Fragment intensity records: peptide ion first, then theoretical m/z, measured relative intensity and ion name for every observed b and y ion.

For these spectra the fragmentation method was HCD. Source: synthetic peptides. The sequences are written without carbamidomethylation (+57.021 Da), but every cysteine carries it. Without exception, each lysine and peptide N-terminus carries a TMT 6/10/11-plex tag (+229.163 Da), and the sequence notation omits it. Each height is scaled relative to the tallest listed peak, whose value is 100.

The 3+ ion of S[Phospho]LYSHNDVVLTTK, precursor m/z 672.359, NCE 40
376.276 45 y1
397.169 13 b1
449.207 18 b5++
477.323 43 y2
506.229 36 b6++
510.253 3 b2
563.742 100 b7++
578.371 63 y3
613.276 5 b8++
673.316 16 b3
691.455 49 y4
753.412 1 y11++
760.348 2 b4
790.524 26 y5
889.592 4 y6
1004.619 2 y7
1118.662 1 y8

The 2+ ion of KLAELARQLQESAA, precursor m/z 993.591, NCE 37
161.092 5 y2
248.124 2 y3
377.167 3 y4
587.428 100 b1
620.911 52 b7++
684.940 12 b8++
700.512 41 b2
741.482 21 b9++
771.549 21 b3
805.511 20 b10++
870.033 27 b11++
900.592 45 b4
913.549 19 b12++
949.067 9 b13++
973.506 10 y9
1013.676 18 b5
1084.713 16 b6
1086.590 29 y10
1215.633 10 y11
1240.814 5 b7
1286.670 17 y12
1399.754 22 y13

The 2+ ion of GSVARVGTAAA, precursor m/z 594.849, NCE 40
161.092 58 y2
232.129 17 y3
287.192 25 b1
350.719 67 b5++
374.224 33 b2
428.764 8 b7++
473.292 100 b3
479.288 25 b8++
489.267 8 y6
514.806 50 b9++
544.329 75 b4
550.325 58 b10++
645.368 17 y7
716.405 17 y8
815.473 25 y9
902.505 25 y10